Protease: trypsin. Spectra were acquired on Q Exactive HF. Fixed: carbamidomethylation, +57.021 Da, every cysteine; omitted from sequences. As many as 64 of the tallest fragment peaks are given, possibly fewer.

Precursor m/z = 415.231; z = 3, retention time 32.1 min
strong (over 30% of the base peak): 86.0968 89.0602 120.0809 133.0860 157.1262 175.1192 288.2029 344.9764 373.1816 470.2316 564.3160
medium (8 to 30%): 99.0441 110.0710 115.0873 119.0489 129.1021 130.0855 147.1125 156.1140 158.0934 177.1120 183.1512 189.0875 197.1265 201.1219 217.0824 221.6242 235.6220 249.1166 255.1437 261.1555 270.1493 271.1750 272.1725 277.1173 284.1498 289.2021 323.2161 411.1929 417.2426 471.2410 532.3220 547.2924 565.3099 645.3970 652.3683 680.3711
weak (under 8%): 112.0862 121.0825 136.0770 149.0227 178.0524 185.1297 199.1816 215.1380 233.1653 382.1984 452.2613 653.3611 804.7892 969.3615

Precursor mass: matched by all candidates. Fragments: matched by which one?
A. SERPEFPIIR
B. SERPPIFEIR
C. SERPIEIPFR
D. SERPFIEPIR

Select B (SERPPIFEIR).

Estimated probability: 0.99
Peaks accounted for: 86.0968 [Imm-L/I]; 120.0809 [Imm-F]; 288.2029 [y2]; 564.3160 [y4]; 470.2316 [b4]; 175.1192 [y1]; 373.1816 [b3]; 189.0875 [a2]; 417.2426 [y3]; 158.0934 [y1-NH3]; 277.1173 [int(FE)]; 271.1750 [y2-NH3]; 284.1498 [b5^2]; 217.0824 [b2]; 680.3711 [b6]; 235.6220 [b4^2]; 547.2924 [y4-NH3]; 112.0862 [Imm-R-NH3]; 121.0825 [Imm-F iso1]